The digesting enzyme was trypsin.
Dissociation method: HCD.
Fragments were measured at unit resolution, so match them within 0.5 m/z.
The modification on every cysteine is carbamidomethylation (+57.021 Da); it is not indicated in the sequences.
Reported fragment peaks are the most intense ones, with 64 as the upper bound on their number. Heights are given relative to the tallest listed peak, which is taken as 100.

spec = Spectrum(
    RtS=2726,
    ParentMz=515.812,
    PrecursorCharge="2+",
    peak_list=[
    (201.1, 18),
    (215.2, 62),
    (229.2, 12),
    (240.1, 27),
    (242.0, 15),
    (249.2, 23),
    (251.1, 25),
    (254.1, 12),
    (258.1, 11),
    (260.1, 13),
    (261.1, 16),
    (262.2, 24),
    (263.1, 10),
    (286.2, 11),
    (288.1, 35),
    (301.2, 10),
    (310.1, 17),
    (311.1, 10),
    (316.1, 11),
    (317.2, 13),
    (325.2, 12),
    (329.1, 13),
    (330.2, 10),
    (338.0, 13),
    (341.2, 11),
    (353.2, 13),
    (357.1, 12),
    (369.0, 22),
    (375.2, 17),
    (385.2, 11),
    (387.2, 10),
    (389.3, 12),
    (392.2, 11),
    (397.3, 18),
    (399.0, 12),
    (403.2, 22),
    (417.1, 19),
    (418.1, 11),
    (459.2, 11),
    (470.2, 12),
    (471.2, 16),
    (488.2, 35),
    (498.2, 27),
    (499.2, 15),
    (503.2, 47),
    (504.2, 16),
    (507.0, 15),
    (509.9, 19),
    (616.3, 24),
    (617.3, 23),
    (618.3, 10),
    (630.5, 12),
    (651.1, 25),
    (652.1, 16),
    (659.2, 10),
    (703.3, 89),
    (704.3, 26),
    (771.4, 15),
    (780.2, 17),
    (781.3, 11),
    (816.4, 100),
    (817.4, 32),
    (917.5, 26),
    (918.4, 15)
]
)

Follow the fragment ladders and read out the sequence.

Precursor: m/z 515.812; charge: 2+; neutral mass: 1029.609 Da.

y-ion ladder, read starting at the C-terminus, from H2O plus a proton (19.018):
y2 262.2: +243.2 = possibly D + K/Q, or E + N, or G + W, or R + S
y3 375.2: +113.0 = L/I
y? 503.2: +128.0 = possibly K/Q, or A + G
y? 616.3: +113.1 = L/I
y? 703.3: +87.0 = S
y? 816.4: +113.1 = L/I
y? 917.5: +101.1 = T
MH+ - last y ion: 113.1 = L/I

Sequence with mass gaps: LTLSL<gap 128.0>L<gap 243.2>. I and L are not distinguished.

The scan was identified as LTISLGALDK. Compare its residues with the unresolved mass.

Gap 128.0 -> GA (128.059)
Gap 243.2 -> DK (243.122)
Whole peptide: calculated 1029.607 Da, measured 1029.609.

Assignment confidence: almost certain, 99%
Assigned peaks:
215.2,b2
262.2,y2
310.1,b3-H2O
375.2,y3
503.2,y5
504.2,y5 13C
507.0,precursor-H2O++
616.3,y6
703.3,y7
704.3,y7 13C
816.4,y8
817.4,y8 13C
917.5,y9
918.4,y9 13C